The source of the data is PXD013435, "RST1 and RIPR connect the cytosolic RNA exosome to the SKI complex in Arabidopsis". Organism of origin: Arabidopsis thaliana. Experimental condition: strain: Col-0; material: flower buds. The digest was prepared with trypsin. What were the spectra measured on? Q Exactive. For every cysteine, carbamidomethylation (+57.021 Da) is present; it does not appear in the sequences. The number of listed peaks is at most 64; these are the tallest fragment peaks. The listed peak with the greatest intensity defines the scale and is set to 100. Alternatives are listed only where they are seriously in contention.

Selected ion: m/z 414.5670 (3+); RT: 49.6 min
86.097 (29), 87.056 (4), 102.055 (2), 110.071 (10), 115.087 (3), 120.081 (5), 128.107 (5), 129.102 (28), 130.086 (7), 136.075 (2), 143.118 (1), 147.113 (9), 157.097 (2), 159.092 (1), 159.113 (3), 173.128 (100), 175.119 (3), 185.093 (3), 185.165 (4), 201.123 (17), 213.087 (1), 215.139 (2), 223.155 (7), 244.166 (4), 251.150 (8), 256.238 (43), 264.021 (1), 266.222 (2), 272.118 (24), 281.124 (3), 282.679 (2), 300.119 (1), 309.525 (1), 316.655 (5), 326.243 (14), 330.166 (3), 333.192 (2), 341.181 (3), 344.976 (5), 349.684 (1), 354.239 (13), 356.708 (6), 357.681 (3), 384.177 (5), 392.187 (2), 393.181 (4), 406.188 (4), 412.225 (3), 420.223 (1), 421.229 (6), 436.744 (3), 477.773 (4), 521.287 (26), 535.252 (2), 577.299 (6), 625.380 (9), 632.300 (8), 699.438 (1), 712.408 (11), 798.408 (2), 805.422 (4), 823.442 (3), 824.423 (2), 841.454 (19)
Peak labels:
| m/z | ion |
|---|---|
| 147.113 | y(1) |
| 244.166 | y(2) |
| 625.380 | y(5) |
| 712.408 | y(6) |
| 356.708 | y(6)^2+ |
| 841.454 | y(7) |
| 421.229 | y(7)^2+ |
| 477.773 | y(8)^2+ |
| 521.287 | y(9)^2+ |
| 201.123 | b(2) |
| 129.102 | y(1)-H2O |
| 130.086 | y(1)-NH3 |
| 823.442 | y(7)-H2O |
| 824.423 | y(7)-NH3 |
| 412.225 | y(7)-H2O^2+ |
| 173.128 | a(2) |
| 157.097 | int. SP-CO |
| 185.093 | int. SP |
| 330.166 | int. SIE |
| 86.097 | Imm-L/I |
| 102.055 | Imm-E |
Sequences that fit:
* SISIESPRQPK (0.99)
Share of listed intensity explained: 57% | Bonds covered: 7 of 10 | Residues the ladder does not order: S1-I2, P7-Q9